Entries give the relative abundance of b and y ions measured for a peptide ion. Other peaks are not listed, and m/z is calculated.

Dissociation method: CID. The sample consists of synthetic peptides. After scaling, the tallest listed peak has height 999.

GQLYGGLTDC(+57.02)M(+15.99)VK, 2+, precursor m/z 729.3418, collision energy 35
246.18 (9) "y2+"
299.17 (195) "b3+"
385.16 (1) "y6++"
393.22 (23) "y3+"
462.23 (123) "b4+"
470.22 (3) "y8++"
498.73 (8) "y9++"
519.26 (67) "b5+"
553.25 (155) "y4+"
576.28 (44) "b6+"
580.26 (104) "y10++"
636.80 (490) "y11++"
668.27 (244) "y5+"
689.36 (166) "b7+"
700.83 (35) "y12++"
769.32 (574) "y6+"
790.41 (86) "b8+"
882.41 (135) "y7+"
905.44 (97) "b9+"
939.43 (332) "y8+"
996.45 (999) "y9+"
1065.47 (16) "b10+"
1159.51 (633) "y10+"
1212.50 (19) "b11+"
1272.60 (153) "y11+"
1311.57 (108) "b12+"

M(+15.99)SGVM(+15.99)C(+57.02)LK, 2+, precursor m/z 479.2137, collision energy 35
147.11 (108) "y1+"
235.07 (369) "b2+"
260.20 (65) "y2+"
284.14 (22) "y4++"
292.10 (90) "b3+"
362.18 (43) "y6++"
391.16 (222) "b4+"
405.70 (38) "y7++"
420.23 (341) "y3+"
538.20 (76) "b5+"
567.26 (795) "y4+"
666.33 (264) "y5+"
698.23 (33) "b6+"
723.35 (999) "y6+"
810.38 (206) "y7+"
811.31 (279) "b7+"

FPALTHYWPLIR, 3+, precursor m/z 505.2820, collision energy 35
175.12 (14) "y1+"
201.15 (3) "y3++"
245.13 (120) "b2+"
249.67 (56) "y4++"
288.20 (16) "y2+"
316.17 (30) "b3+"
334.18 (81) "b6++"
342.71 (41) "y5++"
401.29 (94) "y3+"
415.71 (64) "b7++"
424.24 (108) "y6++"
429.25 (20) "b4+"
492.77 (41) "y7++"
498.34 (739) "y4+"
508.75 (1) "b8++"
530.30 (8) "b5+"
543.30 (105) "y8++"
557.28 (18) "b9++"
599.84 (208) "y9++"
613.82 (18) "b10++"
635.36 (999) "y10++"
667.36 (187) "b6+"
670.36 (6) "b11++"
683.89 (641) "y11++"
684.42 (745) "y5+"
830.42 (71) "b7+"
847.48 (88) "y6+"
984.54 (11) "y7+"
1016.50 (21) "b8+"
1085.59 (4) "y8+"
1113.55 (1) "b9+"
1198.67 (1) "y9+"
1226.64 (2) "b10+"
1269.71 (1) "y10+"

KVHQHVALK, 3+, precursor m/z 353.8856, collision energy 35
147.11 (39) "y1+"
183.12 (25) "b3++"
215.65 (4) "y4++"
228.17 (2) "b2+"
247.15 (9) "b4++"
260.20 (16) "y2+"
284.18 (27) "y5++"
315.68 (56) "b5++"
331.23 (76) "y3+"
348.21 (999) "y6++"
365.21 (62) "b6++"
365.23 (62) "b3+"
400.73 (38) "b7++"
416.74 (154) "y7++"
430.30 (61) "y4+"
457.27 (144) "b8++"
466.28 (269) "y8++"
567.36 (18) "y5+"
630.35 (7) "b5+"
695.42 (18) "y6+"

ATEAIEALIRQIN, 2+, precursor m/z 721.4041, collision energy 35
246.14 (30) "y2+"
302.13 (4) "b3+"
373.17 (11) "b4+"
374.20 (51) "y3+"
378.74 (1) "y6++"
414.26 (1) "y7++"
486.26 (25) "b5+"
530.30 (301) "y4+"
534.81 (265) "b10++"
535.32 (265) "y9++"
598.84 (999) "b11++"
615.30 (25) "b6+"
635.36 (4) "y11++"
643.39 (138) "y5+"
655.38 (680) "b12++"
686.34 (44) "b7+"
756.47 (47) "y6+"
799.42 (145) "b8+"
827.51 (41) "y7+"
912.50 (246) "b9+"
956.55 (47) "y8+"
1068.60 (358) "b10+"
1069.64 (135) "y9+"
1140.67 (5) "y10+"
1196.66 (357) "b11+"
1269.72 (1) "y11+"
1309.75 (33) "b12+"